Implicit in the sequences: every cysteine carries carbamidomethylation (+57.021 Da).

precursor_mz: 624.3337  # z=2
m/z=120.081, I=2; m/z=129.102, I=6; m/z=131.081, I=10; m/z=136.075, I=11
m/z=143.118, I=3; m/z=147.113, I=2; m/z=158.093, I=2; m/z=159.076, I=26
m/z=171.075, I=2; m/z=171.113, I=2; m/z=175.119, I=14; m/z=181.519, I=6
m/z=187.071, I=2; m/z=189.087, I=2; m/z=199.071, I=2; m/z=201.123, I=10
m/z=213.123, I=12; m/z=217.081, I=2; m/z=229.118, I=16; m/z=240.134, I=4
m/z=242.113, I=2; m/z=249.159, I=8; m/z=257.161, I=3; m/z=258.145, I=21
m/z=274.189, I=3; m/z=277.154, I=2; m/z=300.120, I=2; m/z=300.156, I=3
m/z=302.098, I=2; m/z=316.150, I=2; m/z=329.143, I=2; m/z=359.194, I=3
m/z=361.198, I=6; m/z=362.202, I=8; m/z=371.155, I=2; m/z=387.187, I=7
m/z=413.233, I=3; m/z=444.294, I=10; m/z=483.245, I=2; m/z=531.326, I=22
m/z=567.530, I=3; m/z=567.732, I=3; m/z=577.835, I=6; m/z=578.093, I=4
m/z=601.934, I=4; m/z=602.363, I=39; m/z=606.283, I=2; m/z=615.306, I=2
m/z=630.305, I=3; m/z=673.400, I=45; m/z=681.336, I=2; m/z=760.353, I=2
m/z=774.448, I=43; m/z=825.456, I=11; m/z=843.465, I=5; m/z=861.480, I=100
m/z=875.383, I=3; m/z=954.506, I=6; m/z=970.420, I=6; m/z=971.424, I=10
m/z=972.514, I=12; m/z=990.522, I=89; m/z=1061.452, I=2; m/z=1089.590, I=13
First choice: SAVESTAASGIVR 99%
Modifications: none; Formula: C51H90N16O20; Monoisotopic mass: 1246.6517 Da; Error: +0.9 ppm; Cleavages seen: 10 of 12; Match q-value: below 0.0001; Source protein: Phosphofructokinase domain-containing protein (TGME49_281400, S8F3K1); Protein positions: 2461-2473; Organism: Toxoplasma gondii; Neutral mass: 1246.653 Da; Stretches of unproven order: S1-A2, G10-I11
Identified fragments:
m/z=120.081, I=2 (?); m/z=129.102, I=6 (?); m/z=131.081, I=10 (a2); m/z=136.075, I=11 (?)
m/z=143.118, I=3 (internal AV-CO); m/z=147.113, I=2 (?); m/z=158.093, I=2 (y1-NH3); m/z=159.076, I=26 (b2)
m/z=171.075, I=2 (internal ST-H2O); m/z=171.113, I=2 (internal AV); m/z=175.119, I=14 (y1); m/z=181.519, I=6 (?)
m/z=187.071, I=2 (?); m/z=189.087, I=2 (internal ST); m/z=199.071, I=2 (internal ES-H2O); m/z=201.123, I=10 (internal VE-CO)
m/z=213.123, I=12 (?); m/z=217.081, I=2 (internal ES); m/z=229.118, I=16 (internal VE); m/z=240.134, I=4 (b3-H2O)
m/z=242.113, I=2 (?); m/z=249.159, I=8 (?); m/z=257.161, I=3 (y2-NH3); m/z=258.145, I=21 (b3)
m/z=274.189, I=3 (y2); m/z=277.154, I=2 (?); m/z=300.120, I=2 (?); m/z=300.156, I=3 (internal AVE)
m/z=302.098, I=2 (?); m/z=316.150, I=2 (internal VES); m/z=329.143, I=2 (?); m/z=359.194, I=3 (a4)
m/z=361.198, I=6 (?); m/z=362.202, I=8 (?); m/z=371.155, I=2 (?); m/z=387.187, I=7 (b4)
m/z=413.233, I=3 (?); m/z=444.294, I=10 (y4); m/z=483.245, I=2 (?); m/z=531.326, I=22 (y5)
m/z=567.530, I=3 (?); m/z=567.732, I=3 (?); m/z=577.835, I=6 (?); m/z=578.093, I=4 (?)
m/z=601.934, I=4 (?); m/z=602.363, I=39 (y6); m/z=606.283, I=2 (?); m/z=615.306, I=2 (?)
m/z=630.305, I=3 (?); m/z=673.400, I=45 (y7); m/z=681.336, I=2 (?); m/z=760.353, I=2 (?)
m/z=774.448, I=43 (y8); m/z=825.456, I=11 (?); m/z=843.465, I=5 (y9-H2O); m/z=861.480, I=100 (y9)
m/z=875.383, I=3 (?); m/z=954.506, I=6 (?); m/z=970.420, I=6 (?); m/z=971.424, I=10 (?)
m/z=972.514, I=12 (y10-H2O); m/z=990.522, I=89 (y10); m/z=1061.452, I=2 (?); m/z=1089.590, I=13 (y11)

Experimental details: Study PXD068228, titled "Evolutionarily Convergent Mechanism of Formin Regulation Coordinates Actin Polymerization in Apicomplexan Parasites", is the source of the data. Sample from Toxoplasma gondii ME49. Protein cleavage by trypsin. Instrument = Orbitrap Eclipse.